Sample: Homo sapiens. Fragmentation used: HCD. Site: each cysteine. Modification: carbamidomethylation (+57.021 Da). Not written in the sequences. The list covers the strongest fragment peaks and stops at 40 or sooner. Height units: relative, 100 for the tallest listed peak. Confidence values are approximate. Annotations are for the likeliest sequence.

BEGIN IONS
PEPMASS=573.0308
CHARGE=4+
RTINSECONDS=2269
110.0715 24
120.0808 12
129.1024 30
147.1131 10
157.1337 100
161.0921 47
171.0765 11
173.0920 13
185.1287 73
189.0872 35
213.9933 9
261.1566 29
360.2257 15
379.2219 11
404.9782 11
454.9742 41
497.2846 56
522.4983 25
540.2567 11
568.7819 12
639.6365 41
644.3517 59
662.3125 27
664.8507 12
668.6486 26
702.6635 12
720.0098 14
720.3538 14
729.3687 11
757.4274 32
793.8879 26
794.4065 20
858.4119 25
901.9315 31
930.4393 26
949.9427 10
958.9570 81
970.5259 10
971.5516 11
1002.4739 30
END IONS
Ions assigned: 147.1131 is y1; 261.1566 is y2; 360.2257 is y3; 497.2846 is y4; 644.3517 is y5; 757.4274 is y6; 379.2219 is y6²⁺; 664.8507 is y12²⁺; 729.3687 is y13²⁺; 793.8879 is y14²⁺; 858.4119 is y15²⁺; 901.9315 is y16²⁺; 930.4393 is y17²⁺; 958.9570 is y18²⁺; 639.6365 is y18³⁺; 1002.4739 is y19²⁺; 668.6486 is y19³⁺; 185.1287 is b2; 129.1024 is y1-H2O; 949.9427 is y18-H2O²⁺; 157.1337 is a2; 568.7819 is precursor-NH3⁴⁺; 161.0921 is internal TS-CO; 171.0765 is internal TS-H2O; 173.0920 is internal AT; 189.0872 is internal TS; 110.0715 is Imm-H; 120.0808 is Imm-F
Best hit: LATSGGSEEEDKDGGVLFHVNK
Posterior probability: 99%
Modifications: none
Precursor error: +0.9 ppm
Explained intensity: 81%
Source protein: Tubulinyl-Tyr carboxypeptidase 2 (VASH2, Q86V25)
Position in protein: 32-53
Organism: Homo sapiens
Neutral mass: 2288.094 Da